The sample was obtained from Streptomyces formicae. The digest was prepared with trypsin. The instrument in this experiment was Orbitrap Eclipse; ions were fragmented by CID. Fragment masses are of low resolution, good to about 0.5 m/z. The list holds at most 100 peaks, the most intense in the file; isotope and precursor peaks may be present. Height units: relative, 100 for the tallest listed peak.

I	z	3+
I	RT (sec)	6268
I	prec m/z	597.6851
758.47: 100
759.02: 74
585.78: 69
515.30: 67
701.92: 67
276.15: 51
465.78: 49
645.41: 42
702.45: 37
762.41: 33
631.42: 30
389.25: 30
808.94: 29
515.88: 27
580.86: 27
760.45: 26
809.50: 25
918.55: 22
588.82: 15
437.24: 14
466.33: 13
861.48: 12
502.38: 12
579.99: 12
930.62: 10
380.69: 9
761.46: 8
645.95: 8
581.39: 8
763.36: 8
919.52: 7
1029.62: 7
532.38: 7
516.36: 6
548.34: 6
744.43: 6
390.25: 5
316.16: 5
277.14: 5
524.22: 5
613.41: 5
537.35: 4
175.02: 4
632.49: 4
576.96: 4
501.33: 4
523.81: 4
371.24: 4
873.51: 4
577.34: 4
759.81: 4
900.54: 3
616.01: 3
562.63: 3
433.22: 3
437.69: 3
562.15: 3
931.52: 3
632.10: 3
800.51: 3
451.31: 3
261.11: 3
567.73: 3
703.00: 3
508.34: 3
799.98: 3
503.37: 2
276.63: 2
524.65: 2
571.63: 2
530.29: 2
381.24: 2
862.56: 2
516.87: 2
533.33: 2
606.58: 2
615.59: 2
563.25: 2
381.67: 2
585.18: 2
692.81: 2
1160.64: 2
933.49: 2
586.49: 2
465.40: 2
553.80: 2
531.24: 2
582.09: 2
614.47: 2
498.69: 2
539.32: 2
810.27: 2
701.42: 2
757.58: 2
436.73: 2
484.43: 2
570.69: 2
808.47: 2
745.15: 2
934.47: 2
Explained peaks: 276.15 y2+ +TR, 389.25 y3+ +L, 502.38 y4+ +L, 762.41 y6+ +ME, 861.48 y7+ +V, 918.55 y8+ +G, 433.22 b1+ +[TMTpro]-Q, 532.38 b2+ +V, 760.45 b4+ +VE, 380.69 b4++, 873.51 b5+ +L, 437.24 b5++, 930.62 b6+ +G, 465.78 b6++, 1029.62 b7+ +V, 515.30 b7++, 645.41 b9++ +ME, 701.92 b10++ +L, 758.47 b11++ +L, 808.94 b12++ +T, 371.24 y3-H2O+, 744.43 y6-H2O+, 900.54 y8-H2O+, 799.98 b12-H2O++, 580.86 y10++ or b8++, 631.42 y5+ or b3+, 390.25 y3+ isotope, 503.37 y4+ isotope, 533.33 b2+ isotope, 761.46 b4+ isotope, 763.36 y6+ isotope, 862.56 y7+ isotope, 919.52 y8+ isotope, 931.52 b6+ isotope
Best candidate: [TMTpro]-QVVELGVMELLTR
Estimated probability: 99%
Mods: a TMTpro tag on the N-terminus | Chemical formula: C73[13C]7H140N18[15N]2O23S | Matched intensity: 62% | Backbone bonds with an ion: 10 of 12 | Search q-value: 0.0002 | Observed mass: 1790.033 Da | Residues whose order the peaks leave open: V3-E4, M8-E9